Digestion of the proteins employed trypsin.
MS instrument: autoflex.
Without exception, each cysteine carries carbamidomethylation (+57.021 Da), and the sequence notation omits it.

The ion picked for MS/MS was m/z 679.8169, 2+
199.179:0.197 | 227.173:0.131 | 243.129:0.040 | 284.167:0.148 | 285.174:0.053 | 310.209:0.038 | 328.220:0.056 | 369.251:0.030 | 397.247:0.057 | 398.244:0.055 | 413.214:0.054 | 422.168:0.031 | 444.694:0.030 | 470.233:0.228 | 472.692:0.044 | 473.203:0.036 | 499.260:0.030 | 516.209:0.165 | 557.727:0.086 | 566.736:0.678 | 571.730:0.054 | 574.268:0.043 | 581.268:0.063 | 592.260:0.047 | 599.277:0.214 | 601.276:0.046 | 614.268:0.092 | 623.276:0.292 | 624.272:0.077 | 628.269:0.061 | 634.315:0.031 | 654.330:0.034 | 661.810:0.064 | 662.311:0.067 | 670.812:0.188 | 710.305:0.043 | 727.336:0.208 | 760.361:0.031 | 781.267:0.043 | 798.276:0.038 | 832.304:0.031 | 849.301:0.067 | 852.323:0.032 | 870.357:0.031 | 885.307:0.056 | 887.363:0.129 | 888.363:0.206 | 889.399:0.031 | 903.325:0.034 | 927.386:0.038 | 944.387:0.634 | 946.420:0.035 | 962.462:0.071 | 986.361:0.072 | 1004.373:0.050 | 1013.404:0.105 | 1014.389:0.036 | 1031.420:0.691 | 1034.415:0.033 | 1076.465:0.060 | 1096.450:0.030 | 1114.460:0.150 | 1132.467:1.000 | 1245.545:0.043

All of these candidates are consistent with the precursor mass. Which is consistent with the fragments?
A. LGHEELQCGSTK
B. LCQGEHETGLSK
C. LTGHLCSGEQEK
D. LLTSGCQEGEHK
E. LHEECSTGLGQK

The answer is LLTSGCQEGEHK, option D. Matched b and y ions by option: 2 for A, 2 for B, 2 for C, 19 for D and 2 for E.

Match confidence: confident
Peak identities:
- a_2, 199.179
- b_2, 227.173
- y_2, 284.167
- b_3-H2O, 310.209
- b_3, 328.220
- b_4-H2O, 397.247
- y_3, 413.214
- y_4, 470.233
- y_8++, 472.692
- y_9++, 516.209
- y_10-H2O++, 557.727
- y_10++, 566.736
- y_5-H2O, 581.268
- y_5, 599.277
- y_11-H2O++, 614.268
- y_11++, 623.276
- precursor-H2O++, 670.812
- y_6-NH3, 710.305
- y_6, 727.336
- b_7, 760.361
- y_7, 887.363
- b_8, 889.399
- y_8, 944.387
- b_9, 946.420
- y_9-H2O, 1013.404
- y_9-NH3, 1014.389
- y_9, 1031.420
- y_10-H2O, 1114.460
- y_10, 1132.467
- y_11, 1245.545